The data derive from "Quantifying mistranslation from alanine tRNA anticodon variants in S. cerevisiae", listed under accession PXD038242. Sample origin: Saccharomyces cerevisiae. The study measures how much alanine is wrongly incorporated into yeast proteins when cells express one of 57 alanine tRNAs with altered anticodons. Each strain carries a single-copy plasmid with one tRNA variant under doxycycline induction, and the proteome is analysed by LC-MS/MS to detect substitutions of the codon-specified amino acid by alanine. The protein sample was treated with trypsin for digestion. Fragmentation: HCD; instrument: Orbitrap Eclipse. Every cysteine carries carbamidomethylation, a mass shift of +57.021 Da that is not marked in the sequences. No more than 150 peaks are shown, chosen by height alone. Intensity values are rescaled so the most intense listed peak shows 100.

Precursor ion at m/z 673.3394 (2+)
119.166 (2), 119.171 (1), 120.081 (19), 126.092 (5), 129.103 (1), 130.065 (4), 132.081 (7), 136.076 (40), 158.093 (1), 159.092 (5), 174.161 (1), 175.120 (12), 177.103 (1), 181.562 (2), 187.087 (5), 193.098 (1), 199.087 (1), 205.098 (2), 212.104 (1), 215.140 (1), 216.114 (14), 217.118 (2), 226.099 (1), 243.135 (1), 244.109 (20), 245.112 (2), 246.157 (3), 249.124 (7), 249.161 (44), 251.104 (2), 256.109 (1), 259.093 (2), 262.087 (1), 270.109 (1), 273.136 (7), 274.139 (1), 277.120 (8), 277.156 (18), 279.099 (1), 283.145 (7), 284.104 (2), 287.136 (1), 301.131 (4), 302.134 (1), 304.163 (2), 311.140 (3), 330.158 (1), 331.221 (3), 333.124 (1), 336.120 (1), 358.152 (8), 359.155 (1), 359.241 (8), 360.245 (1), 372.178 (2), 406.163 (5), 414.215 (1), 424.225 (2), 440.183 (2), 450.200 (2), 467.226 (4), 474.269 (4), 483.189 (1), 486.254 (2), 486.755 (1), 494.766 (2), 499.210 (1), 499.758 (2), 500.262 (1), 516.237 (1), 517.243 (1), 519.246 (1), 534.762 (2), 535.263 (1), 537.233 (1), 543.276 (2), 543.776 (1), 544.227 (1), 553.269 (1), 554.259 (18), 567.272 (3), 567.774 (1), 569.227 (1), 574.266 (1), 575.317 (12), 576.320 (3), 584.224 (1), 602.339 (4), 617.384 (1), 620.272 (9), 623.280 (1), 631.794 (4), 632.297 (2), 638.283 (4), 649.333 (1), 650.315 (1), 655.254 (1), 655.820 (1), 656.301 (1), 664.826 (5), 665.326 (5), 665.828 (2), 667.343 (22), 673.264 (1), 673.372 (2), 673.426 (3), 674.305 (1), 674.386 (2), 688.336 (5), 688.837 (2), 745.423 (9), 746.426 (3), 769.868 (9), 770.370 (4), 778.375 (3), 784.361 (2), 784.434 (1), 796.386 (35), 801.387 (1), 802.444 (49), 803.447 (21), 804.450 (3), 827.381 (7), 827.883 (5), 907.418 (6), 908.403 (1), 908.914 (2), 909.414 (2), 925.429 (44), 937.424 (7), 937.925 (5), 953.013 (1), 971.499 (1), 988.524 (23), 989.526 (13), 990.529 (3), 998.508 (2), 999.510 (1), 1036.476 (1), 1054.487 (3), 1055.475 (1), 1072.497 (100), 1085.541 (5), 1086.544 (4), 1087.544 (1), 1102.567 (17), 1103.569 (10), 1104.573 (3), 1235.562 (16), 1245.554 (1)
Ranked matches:
* GWNWGK[Acetyl]TDLAR (high, 99%)
Modifications: acetylation on K6
Formula: C61H88N18O17
Explained intensity: 33%
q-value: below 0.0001
Measured neutral mass: 1344.664 Da
Order not fixed by the main ion series: G1-W2
Annotation: imm(K(ac)-NH3) 126.092; y_1-NH3+ 158.093; imm(W) 159.092; y_1+ 175.120; a_2+ 216.114; a_2+ M+1 217.118; b_2-H2O+ 226.099; b_2+ 244.109; b_2+ M+1 245.112; y_2+ 246.157; a_3+ 330.158; b_3+ 358.152; b_3+ M+1 359.155; y_3+ 359.241; y_3+ M+1 360.245; internal WGK[Acetyl] 414.215; y_4+ 474.269; y_8-NH3++ 486.254; y_8-NH3++ M+1 486.755; y_8++ 494.766; a_4+ 516.237; y_9-NH3++ 543.276; y_9-NH3++ M+1 543.776; b_4+ 544.227; y_5+ 575.317; y_5+ M+1 576.320; b_5-NH3+ 584.224; precursor-NH3++ 664.826; precursor-NH3++ M+1 665.326; precursor-NH3++ M+2 665.828; y_6+ 745.423; y_6+ M+1 746.426; y_7-H2O+ 784.434; y_7+ 802.444; y_7+ M+1 803.447; y_7+ M+2 804.450; y_8-NH3+ 971.499; y_8+ 988.524; y_8+ M+1 989.526; y_8+ M+2 990.529; y_9-NH3+ 1085.541; y_9-NH3+ M+1 1086.544; y_9-NH3+ M+2 1087.544; y_9+ 1102.567; y_9+ M+1 1103.569; y_9+ M+2 1104.573